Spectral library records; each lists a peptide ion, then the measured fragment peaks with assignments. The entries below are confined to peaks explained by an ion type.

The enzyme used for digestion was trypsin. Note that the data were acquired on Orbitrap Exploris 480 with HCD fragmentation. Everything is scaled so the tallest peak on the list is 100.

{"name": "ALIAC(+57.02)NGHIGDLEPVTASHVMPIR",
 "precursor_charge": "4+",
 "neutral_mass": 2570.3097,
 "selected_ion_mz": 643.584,
 "mz_values": [102.055, 104.053, 110.071, 157.133, 175.119, 185.128, 298.212, 385.259, 506.275, 516.297, 604.333, 615.367, 752.433, 758.706, 796.414, 811.421, 839.452, 910.479, 1011.539, 1207.666],
 "intensity_values": [12, 17, 12, 100, 23, 67, 14, 11, 10, 15, 30, 13, 10, 14, 11, 13, 13, 10, 17, 15],
 "ion": ["immonium E", "immonium M", "immonium H", "a2", "y1", "b2", "b3", "y3", "y9(2+)", "y4", "y11(2+)", "y5", "y6", "y21(3+)", "y22(3+)", "y15(2+)", "y7", "y8", "y9", "y11"]}
Match confidence: 0.99

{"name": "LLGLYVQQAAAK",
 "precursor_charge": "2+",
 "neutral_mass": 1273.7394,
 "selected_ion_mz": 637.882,
 "mz_values": [129.102, 136.075, 143.118, 147.113, 171.113, 199.180, 218.149, 227.175, 284.196, 289.186, 334.176, 488.282, 599.314, 616.341, 715.409, 878.472, 991.557, 1048.576, 1161.654],
 "intensity_values": [26, 23, 13, 20, 18, 89, 7, 41, 57, 7, 11, 10, 8, 28, 47, 82, 10, 100, 9],
 "ion": ["y1-H2O", "immonium Y", "int. LG-CO", "y1", "int. LG", "a2", "y2", "b2", "b3", "y3", "int. GLY", "y5", "y6-NH3", "y6", "y7", "y8", "y9", "y10", "y11"]}
Match confidence: 0.90

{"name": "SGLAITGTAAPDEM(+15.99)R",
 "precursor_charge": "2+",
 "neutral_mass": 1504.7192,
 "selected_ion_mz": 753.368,
 "mz_values": [171.111, 175.119, 185.128, 215.138, 242.148, 258.145, 311.168, 329.181, 442.266, 599.278, 663.276, 734.313, 805.352, 899.417, 906.394, 945.408, 963.418, 1000.469, 1064.466, 1177.546],
 "intensity_values": [6, 15, 6, 5, 7, 53, 9, 95, 19, 16, 41, 36, 31, 28, 17, 8, 73, 44, 100, 23],
 "ion": ["int. GL", "y1", "int. LA", "int. IT", "int. GLA", "b3", "b4-H2O", "b4", "b5", "y5-CH4SO", "y5", "y6", "y7", "y9-CH4SO", "y8", "y9-H2O", "y9", "y10-CH4SO", "y10", "y11"]}
Match confidence: 0.99